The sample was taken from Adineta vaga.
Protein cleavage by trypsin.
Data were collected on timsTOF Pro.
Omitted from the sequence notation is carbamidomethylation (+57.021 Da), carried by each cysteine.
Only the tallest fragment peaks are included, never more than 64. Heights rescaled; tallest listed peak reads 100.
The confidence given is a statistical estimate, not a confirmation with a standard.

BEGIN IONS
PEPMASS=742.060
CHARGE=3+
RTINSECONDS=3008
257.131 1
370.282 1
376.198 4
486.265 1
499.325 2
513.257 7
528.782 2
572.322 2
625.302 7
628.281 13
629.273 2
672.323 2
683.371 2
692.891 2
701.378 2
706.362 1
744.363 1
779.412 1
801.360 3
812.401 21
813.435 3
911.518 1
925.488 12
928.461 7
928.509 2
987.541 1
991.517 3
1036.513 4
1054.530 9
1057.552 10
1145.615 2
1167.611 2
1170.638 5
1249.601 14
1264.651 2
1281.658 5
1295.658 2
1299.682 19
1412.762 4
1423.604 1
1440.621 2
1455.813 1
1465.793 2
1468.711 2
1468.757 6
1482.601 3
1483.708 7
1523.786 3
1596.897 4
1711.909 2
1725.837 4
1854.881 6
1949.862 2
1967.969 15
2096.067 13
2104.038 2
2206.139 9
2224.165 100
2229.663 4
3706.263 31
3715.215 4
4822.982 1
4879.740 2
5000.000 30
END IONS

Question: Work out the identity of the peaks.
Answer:
| m/z | ion |
|---|---|
| 376.198 | y3 |
| 513.257 | y4 |
| 257.131 | y4 2+ |
| 628.281 | y5 |
| 812.401 | y7 |
| 925.488 | y8 |
| 1054.530 | y9 |
| 1167.611 | y10 |
| 1523.786 | y13 |
| 1725.837 | y15 |
| 1854.881 | y16 |
| 1967.969 | y17 |
| 2096.067 | y18 |
| 370.282 | b3 |
| 499.325 | b4 |
| 701.378 | b6 |
| 928.509 | b8 |
| 1057.552 | b9 |
| 1170.638 | b10 |
| 1299.682 | b11 |
| 1412.762 | b12 |
| 1596.897 | b14 |
| 1711.909 | b15 |
| 1036.513 | y9-H2O |
| 683.371 | b6-H2O |
| 1281.658 | b11-H2O |
| 1465.793 | b13-H2O |
| 2224.165 | prec |

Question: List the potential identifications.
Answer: KKLESDINELEIALDHSNR, 99%

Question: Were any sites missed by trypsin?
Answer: 2: after K1 and K2.

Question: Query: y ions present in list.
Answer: y3, y4, y5, y7, y8, y9, y10, y13, y15, y16, y17 and y18.

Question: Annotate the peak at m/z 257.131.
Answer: m/z 257.131, ion y4 2+, the last 4 residues (HSNR), charge 2+.

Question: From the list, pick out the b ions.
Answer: b3, b4, b6, b8, b9, b10, b11, b12, b14 and b15.